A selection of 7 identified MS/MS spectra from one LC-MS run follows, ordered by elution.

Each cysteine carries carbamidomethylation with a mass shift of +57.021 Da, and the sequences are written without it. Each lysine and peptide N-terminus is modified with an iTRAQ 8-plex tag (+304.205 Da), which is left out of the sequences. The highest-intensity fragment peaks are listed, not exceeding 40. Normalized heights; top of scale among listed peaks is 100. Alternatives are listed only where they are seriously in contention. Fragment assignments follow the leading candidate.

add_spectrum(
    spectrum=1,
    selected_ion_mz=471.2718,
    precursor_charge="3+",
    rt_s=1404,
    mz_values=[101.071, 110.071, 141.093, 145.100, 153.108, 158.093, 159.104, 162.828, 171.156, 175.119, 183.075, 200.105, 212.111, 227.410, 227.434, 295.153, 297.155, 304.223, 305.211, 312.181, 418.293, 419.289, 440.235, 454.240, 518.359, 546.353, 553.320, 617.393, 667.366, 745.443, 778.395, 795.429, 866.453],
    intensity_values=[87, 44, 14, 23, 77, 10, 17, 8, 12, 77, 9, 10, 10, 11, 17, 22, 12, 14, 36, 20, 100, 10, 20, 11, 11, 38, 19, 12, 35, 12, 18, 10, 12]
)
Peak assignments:
175.12: y1
312.18: y2
440.24: y3
553.32: y4
667.37: y5
795.43: y6
866.45: y7
418.29: b1
546.35: b2
617.39: b3
745.44: b4
158.09: y1-NH3
295.15: y2-NH3
212.11: y3-NH3 2+
778.40: y6-NH3
518.36: a2
200.11: int. QA
101.07: imm(Q)
110.07: imm(H)
305.21: tag ion
Candidate sequences: {"LQAQNIQHR": 0.99}
Modifications: only the fixed ones; Elemental formula: C53[13C]7H102N21[15N]O17; Neutral mass: 1410.794 Da; Stretches of unproven order: none

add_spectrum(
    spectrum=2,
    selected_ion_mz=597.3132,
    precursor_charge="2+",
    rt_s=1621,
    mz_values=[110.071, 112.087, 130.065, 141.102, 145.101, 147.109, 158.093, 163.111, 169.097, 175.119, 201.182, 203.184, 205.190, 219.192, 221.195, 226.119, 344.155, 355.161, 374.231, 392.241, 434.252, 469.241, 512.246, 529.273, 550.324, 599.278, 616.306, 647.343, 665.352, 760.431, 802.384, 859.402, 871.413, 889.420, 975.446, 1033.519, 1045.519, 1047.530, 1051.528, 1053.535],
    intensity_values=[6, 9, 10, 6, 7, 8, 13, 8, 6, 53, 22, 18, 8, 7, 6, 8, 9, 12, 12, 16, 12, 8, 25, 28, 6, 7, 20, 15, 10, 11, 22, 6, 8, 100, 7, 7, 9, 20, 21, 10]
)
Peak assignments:
175.12: y1
529.27: y5
616.31: y6
802.38: y7
392.24: b1
665.35: b3
158.09: y1-NH3
344.16: y3-NH3
512.25: y5-NH3
599.28: y6-NH3
647.34: b3-H2O
550.32: a2
226.12: int. PAG
355.16: int. PAGE
112.09: imm(R-NH3)
Candidate sequences: {"SWSPAGER": 0.98}
Modifications: only the fixed ones; Elemental formula: C45[13C]7H80N15[15N]O16; Neutral mass: 1192.612 Da; Stretches of unproven order: P4-E7

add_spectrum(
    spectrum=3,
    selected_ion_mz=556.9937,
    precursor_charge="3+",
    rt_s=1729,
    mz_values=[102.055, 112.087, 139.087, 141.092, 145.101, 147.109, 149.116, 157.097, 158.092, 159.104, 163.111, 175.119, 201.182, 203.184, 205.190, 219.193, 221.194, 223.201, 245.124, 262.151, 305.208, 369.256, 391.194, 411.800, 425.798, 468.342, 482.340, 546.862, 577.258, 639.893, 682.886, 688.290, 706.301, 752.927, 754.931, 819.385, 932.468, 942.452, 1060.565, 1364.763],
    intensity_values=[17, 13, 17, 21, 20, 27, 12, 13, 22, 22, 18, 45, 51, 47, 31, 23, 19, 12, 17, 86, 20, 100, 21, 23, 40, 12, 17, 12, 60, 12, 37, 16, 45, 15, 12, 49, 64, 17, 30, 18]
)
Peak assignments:
175.12: y1
262.15: y2
391.19: y3
577.26: y5
706.30: y6
819.39: y7
932.47: y8
369.26: b1 2+
425.80: b2 2+
482.34: b3 2+
546.86: b4 2+
639.89: b6 2+
158.09: y1-NH3
245.12: y2-NH3
688.29: y6-H2O
102.06: imm(E)
112.09: imm(R-NH3)
Candidate sequences: {"KLLEGEESR": 0.99}
Modifications: only the fixed ones; Elemental formula: C58[13C]14H125N19[15N]2O23; Neutral mass: 1667.959 Da; Stretches of unproven order: G5-E6

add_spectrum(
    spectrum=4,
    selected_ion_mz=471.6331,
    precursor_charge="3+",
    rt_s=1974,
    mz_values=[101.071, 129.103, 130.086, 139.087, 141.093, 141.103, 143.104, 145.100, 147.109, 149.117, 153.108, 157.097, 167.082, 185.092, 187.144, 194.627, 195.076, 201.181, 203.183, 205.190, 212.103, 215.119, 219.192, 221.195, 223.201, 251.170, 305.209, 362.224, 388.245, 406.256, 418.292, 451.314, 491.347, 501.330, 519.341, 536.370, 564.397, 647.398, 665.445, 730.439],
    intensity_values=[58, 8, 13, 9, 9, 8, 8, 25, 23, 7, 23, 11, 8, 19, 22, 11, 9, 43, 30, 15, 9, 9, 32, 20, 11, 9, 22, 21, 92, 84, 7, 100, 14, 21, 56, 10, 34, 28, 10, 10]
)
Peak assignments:
451.31: y1
564.40: y2
665.45: y3
406.26: b1
519.34: b2
647.40: b3
501.33: b2-H2O
730.44: b4-H2O
491.35: a2
101.07: imm(Q)
305.21: tag ion
Candidate sequences: {"TLQTTLK": 0.99}
Modifications: only the fixed ones; Elemental formula: C49[13C]14H113N15[15N]2O18; Neutral mass: 1411.877 Da; Stretches of unproven order: none

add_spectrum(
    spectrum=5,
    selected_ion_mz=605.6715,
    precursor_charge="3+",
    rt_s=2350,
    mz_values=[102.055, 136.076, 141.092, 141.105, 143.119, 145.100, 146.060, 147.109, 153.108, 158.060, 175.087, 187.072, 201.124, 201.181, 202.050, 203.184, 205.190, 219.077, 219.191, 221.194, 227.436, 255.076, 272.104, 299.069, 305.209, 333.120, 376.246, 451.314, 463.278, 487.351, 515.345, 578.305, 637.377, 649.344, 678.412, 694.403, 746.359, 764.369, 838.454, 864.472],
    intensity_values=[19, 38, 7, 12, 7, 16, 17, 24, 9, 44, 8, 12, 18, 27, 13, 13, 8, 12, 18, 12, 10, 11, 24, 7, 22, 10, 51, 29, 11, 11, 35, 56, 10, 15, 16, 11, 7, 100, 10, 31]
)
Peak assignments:
451.31: y1
637.38: y3
694.40: y4
838.45: y6
515.35: b2
678.41: b3
864.47: b5
487.35: a2
102.06: imm(E)
136.08: imm(Y)
305.21: tag ion
Candidate sequences: {"PLYEGLGSGGEK": 0.99}
Modifications: only the fixed ones; Elemental formula: C67[13C]14H131N19[15N]2O25; Neutral mass: 1813.993 Da; Stretches of unproven order: P1-L2, E4-G5, G7-S8, G10-E11

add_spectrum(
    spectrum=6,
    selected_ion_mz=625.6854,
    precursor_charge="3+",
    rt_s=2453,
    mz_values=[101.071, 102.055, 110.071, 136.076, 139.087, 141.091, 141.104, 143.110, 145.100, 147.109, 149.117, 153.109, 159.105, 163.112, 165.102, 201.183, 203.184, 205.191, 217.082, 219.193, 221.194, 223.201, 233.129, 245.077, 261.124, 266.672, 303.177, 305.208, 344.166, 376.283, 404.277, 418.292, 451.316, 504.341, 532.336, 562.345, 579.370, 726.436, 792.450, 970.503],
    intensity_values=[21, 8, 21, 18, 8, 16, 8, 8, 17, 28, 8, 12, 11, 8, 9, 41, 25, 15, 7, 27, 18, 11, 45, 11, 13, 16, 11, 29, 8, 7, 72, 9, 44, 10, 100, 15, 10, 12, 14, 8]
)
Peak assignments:
451.32: y1
579.37: y2
726.44: y3
970.50: y5
404.28: b1
532.34: b2
792.45: b4
562.35: y2-NH3
376.28: a1
504.34: a2
101.07: imm(Q)
102.06: imm(E)
136.08: imm(Y)
305.21: tag ion
Candidate sequences: {"VQPYLDEFQK": 0.99}
Modifications: only the fixed ones; Elemental formula: C73[13C]14H135N19[15N]2O24; Neutral mass: 1874.034 Da; Stretches of unproven order: P3-Y4, D6-E7

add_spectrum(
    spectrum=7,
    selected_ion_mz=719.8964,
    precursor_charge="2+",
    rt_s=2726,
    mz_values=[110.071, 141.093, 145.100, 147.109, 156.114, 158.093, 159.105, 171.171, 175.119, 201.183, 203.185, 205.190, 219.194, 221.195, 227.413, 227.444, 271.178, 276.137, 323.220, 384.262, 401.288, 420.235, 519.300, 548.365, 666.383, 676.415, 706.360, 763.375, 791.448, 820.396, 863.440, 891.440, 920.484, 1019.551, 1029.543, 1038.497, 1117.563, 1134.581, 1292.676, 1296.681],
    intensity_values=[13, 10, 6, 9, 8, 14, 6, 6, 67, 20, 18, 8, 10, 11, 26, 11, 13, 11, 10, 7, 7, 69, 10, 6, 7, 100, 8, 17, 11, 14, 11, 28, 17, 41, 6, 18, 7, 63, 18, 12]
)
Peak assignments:
175.12: y1
401.29: y3
548.37: y4
676.42: y6
791.45: y7
920.48: y8
1019.55: y9
420.24: b1
519.30: b2
763.38: b4
820.40: b5
891.44: b6
1038.50: b7
158.09: y1-NH3
271.18: y2-NH3
384.26: y3-NH3
863.44: a6
276.14: int. GAF
Candidate sequences: {"DVEDGAFLLR": 0.99}
Modifications: only the fixed ones; Elemental formula: C57[13C]7H103N16[15N]O20; Neutral mass: 1437.778 Da; Stretches of unproven order: none

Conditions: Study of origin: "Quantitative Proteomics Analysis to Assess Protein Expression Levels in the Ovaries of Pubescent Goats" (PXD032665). Species of origin: Capra hircus. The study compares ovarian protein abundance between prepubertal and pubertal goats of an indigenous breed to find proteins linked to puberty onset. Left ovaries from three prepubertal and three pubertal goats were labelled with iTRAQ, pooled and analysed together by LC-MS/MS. The sample: strain: Anhui white goat; material: ovary; itraq mix: prepubertal and pubertal ovaries. The protease used was trypsin. Instrument: Q Exactive HF.